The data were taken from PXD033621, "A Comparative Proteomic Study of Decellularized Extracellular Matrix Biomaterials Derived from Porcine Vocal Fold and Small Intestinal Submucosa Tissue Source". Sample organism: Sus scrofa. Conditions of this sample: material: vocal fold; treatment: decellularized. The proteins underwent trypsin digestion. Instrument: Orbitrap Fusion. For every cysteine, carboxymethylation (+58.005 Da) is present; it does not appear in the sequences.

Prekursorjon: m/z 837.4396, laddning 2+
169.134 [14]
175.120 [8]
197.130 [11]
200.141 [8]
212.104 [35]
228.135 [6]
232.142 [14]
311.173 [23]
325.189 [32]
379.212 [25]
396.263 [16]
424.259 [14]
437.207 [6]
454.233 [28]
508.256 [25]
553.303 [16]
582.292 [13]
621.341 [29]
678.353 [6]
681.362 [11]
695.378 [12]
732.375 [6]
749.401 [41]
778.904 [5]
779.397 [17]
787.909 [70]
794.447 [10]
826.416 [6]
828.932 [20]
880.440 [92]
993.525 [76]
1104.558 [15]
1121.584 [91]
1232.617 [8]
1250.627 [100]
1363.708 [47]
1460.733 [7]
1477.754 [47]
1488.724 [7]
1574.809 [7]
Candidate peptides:
* VPNLEQLMQLEFGR [0.99]
Modifications: none
Elemental formula: C74H120N20O22S
Monoisotopic mass: 1672.8607 Da
Mass error: +2.4 ppm
Matched intensity: 98%
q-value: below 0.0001
Order taken from the database: none
Peaks accounted for:
169.134 [14] a2+
175.120 [8] y1+
197.130 [11] b2+
200.141 [8] internal NL-CO
212.104 [35] internal PN
228.135 [6] internal NL
232.142 [14] y2+
311.173 [23] b3+
325.189 [32] internal PNL
379.212 [25] y3+
396.263 [16] a4+
424.259 [14] b4+
437.207 [6] ?
454.233 [28] internal PNLE
508.256 [25] y4+
553.303 [16] b5+
582.292 [13] internal PNLEQ
621.341 [29] y5+
678.353 [6] ?
681.362 [11] b6+
695.378 [12] internal PNLEQL
732.375 [6] y6-NH3+
749.401 [41] y6+
778.904 [5] y13-H2O++
779.397 [17] y13-NH3++
787.909 [70] y13++
794.447 [10] b7+
826.416 [6] ?
828.932 [20] precursor-NH3++
880.440 [92] y7+
993.525 [76] y8+
1104.558 [15] y9-NH3+
1121.584 [91] y9+
1232.617 [8] y10-H2O+
1250.627 [100] y10+
1363.708 [47] y11+
1460.733 [7] y12-NH3+
1477.754 [47] y12+
1488.724 [7] ?
1574.809 [7] y13+